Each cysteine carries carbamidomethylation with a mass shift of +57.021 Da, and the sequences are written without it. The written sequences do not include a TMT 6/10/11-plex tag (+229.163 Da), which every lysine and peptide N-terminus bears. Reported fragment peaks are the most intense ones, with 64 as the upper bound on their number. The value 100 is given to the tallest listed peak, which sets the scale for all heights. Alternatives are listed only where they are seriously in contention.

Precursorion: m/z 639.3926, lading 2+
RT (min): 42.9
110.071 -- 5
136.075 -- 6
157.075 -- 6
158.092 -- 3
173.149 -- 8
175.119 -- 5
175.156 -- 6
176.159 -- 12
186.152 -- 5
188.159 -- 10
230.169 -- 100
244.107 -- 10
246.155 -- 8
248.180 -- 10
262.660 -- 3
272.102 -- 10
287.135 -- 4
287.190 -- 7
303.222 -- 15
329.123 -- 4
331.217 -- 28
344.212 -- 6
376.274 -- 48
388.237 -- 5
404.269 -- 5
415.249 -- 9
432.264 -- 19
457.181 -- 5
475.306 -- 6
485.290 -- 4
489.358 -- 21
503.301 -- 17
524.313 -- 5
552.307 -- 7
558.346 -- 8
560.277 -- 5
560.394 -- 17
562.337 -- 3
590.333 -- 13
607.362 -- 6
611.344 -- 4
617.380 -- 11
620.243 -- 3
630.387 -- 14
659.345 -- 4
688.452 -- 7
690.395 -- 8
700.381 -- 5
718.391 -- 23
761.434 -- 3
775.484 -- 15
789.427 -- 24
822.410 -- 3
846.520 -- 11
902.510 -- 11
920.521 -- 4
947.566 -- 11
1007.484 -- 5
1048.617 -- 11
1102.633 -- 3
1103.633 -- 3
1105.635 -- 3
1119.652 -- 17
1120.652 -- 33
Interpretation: TTASQALK (0.99)
Mods: only the fixed ones | Elemental formula: C50[13C]8H102N12[15N]2O17 | Explained intensity: 62% | Backbone bonds with an ion: 7 of 7 | Protein match: Cyclin-dependent kinase 7 (Cdk7, Q03147) | Location: 284-291 | Organism: Mus musculus | Precursor neutral mass: 1276.771 Da | Order not fixed by the main ion series: none
Labelled peaks: 230.169 is intact tag, 376.274 is y1, 331.217 is b1, 789.427 is b6, 718.391 is b5, 489.358 is y2, 432.264 is b2, 503.301 is b3, 560.394 is y3, 303.222 is a1, 775.484 is y5, 630.387 is precursor-18^2+, 590.333 is b4, 902.510 is b7, 846.520 is y6, 947.566 is y7, 415.249 is y6-17^2+, 690.395 is a5, 688.452 is y4, 475.306 is a3, 700.381 is b5-18, 404.269 is a2, 287.135 is int(ASQ), 485.290 is b3-18, 761.434 is a6, 562.337 is a4

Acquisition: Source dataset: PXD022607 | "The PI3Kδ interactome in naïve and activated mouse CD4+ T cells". Sample species: Mus musculus. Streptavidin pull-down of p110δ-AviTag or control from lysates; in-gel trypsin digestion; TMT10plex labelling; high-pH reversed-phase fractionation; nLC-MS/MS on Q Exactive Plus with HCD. Recorded for this sample: material: CD4+ T cell blasts; extract: streptavidin affinity purification; mixed: p110δ-AviTag vs control pull-down, unstimulated vs TCR-stimulated. For digestion, trypsin was used. The fragmentation method was HCD, and the measurements were made on Q Exactive Plus.